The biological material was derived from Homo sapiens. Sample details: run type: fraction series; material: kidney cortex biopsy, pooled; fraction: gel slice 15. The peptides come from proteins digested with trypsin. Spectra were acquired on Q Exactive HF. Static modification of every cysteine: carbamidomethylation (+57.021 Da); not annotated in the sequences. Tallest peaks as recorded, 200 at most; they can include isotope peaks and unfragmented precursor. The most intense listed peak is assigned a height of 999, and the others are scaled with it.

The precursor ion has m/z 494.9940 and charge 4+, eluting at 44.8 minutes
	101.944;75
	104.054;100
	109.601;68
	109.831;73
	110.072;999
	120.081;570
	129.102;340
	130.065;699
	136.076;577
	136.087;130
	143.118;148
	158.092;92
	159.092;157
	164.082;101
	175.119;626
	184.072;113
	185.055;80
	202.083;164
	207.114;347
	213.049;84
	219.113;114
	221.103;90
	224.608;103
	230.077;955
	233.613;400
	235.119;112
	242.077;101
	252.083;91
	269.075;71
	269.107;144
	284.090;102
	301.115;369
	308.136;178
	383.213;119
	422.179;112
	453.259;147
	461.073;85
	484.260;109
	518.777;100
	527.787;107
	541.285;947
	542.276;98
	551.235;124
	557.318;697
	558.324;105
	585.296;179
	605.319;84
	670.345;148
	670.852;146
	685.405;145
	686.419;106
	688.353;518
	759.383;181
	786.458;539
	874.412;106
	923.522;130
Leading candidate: [Delta:H(2)C(2)]-HGSWGSGLDMHTKPWVR
P(correct): 85%
Modified residues: an acetaldehyde adduct on the N-terminus; Calculated mass: 1975.9475 Da; Error: -0.3 ppm; Matched intensity: 40%; Cleavages seen: 12 of 16; Stretches of unproven order: W4-G5, G7-L8, P14-V16
Fragment ions: 104.054 imm M; 110.072 imm H; 136.087 a1+; 158.092 y1-NH3+; 159.092 imm W; 164.082 b1+; 175.119 y1+; 184.072 GSG-H2O internal; 202.083 GSG internal; 221.103 b2+; 308.136 b3+; 453.259 y7-H2O++; 518.777 y8-H2O++; 527.787 y8++; 551.235 b5+; 557.318 y4+; 558.324 y4+ iso1; 585.296 y9++; 670.345 y11++; 670.852 y11++ iso1; 685.405 y5+; 786.458 y6+; 923.522 y7+